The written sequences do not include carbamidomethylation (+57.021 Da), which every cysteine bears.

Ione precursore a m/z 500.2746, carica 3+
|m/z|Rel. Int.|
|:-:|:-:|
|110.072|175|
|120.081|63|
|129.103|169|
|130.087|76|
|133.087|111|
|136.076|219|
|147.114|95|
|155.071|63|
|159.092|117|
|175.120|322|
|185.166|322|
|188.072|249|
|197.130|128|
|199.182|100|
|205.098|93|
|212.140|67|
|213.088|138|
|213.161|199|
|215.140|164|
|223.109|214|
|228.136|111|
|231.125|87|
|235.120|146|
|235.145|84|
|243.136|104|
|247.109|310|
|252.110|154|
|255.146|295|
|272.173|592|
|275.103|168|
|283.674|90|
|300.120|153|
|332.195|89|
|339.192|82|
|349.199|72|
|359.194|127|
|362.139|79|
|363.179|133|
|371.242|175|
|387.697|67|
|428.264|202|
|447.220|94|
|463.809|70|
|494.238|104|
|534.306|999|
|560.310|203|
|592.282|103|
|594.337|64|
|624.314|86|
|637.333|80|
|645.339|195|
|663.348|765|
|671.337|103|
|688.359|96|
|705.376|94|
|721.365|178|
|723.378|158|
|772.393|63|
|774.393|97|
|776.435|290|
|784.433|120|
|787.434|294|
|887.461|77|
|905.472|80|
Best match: TKHNIEIEYVPR
Match probability: 99%
PTMs: none
Explained intensity: 50%
Protein: Leucine-rich repeat and immunoglobulin-like domain-containing nogo receptor-interacting protein 1 (LINGO1, Q96FE5)
Position in protein: 589-600
Organism: Homo sapiens
Ion assignments: 534.306 (y4), 663.348 (y5), 272.173 (y2), 175.120 (y1), 255.146 (y2-17), 776.435 (y6), 136.076 (imm. Y), 645.339 (y5-18), 371.242 (y3), 110.072 (imm. H), 215.140 (internal IE-28), 723.378 (b6), 252.110 (internal HN), 197.130 (internal VP), 228.136 (internal NI), 243.136 (internal IE), 494.238 (internal HNIE), 705.376 (b6-18), 905.472 (y7), 887.461 (y7-18), 349.199 (b3-18), 212.140 (b2-18), 594.337 (b5)

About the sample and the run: Organism: Homo sapiens. The peptide ions were fragmented by HCD.